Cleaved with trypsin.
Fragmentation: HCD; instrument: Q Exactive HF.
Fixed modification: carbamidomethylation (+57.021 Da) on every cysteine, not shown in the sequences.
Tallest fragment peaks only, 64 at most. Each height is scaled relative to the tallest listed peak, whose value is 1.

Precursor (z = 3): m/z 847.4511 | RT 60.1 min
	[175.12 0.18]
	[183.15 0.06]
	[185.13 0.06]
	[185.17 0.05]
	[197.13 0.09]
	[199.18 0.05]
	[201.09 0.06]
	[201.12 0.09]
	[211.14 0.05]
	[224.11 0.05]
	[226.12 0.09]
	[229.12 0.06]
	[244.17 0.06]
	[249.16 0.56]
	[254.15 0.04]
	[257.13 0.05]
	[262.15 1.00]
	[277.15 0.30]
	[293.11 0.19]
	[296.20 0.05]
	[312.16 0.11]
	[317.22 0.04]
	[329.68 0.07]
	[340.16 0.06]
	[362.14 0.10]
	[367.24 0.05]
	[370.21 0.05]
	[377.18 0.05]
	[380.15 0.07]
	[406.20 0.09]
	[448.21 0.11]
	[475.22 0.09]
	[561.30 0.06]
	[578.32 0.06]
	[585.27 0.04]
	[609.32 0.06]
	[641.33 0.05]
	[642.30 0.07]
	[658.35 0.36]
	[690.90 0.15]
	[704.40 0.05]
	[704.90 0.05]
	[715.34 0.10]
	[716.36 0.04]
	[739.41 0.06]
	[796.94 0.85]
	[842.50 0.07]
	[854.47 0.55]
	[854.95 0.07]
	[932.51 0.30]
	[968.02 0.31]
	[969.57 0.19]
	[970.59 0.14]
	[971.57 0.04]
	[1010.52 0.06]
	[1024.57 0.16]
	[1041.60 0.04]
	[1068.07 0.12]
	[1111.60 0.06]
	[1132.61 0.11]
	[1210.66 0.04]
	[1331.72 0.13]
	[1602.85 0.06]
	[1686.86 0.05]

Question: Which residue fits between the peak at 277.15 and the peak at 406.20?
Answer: The separation is 129.05, consistent with glutamate (E) at residue mass 129.04.

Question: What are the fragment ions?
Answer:
y1 +R 175.12
y2 +S 262.15
y3 +D 377.18
y4 +A 448.21
y5 +L 561.30
y6 +P 658.35
y6^2 329.68
y8 +PV 854.47
y10 +GL 1024.57
y11 +S 1111.60
y13^2 +RL 690.90
y15^2 +PD 796.94
y18^2 +GVD 932.51
y19^2 +A 968.02
y21^2 +SL 1068.07
y22^2 +E 1132.61
b2 +LY 277.15
b3 +E 406.20
b16 1686.86
y6-17 641.33
y7-18 739.41
y7-18^2 370.21
b4-18 475.22
b7-18 716.36
a2 249.16
internal LP-28 183.15
internal LA 185.13
internal PV 197.13
internal SL 201.12
internal LP 211.14
internal YE 293.11
internal VDP 312.16
internal YES-18 362.14
internal GLPV 367.24
internal YES 380.15

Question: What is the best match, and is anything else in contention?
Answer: LYESLAGVDPDRLSGLPVPLADSR
Conf.: very strong

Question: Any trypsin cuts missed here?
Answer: The peptide has 1, after R12.

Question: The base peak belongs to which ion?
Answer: m/z 262.15: y2, the last 2 residues (SR), charge 1+.

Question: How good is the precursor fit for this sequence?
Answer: From the calculated m/z, 847.4500, an error of +1.3 ppm follows.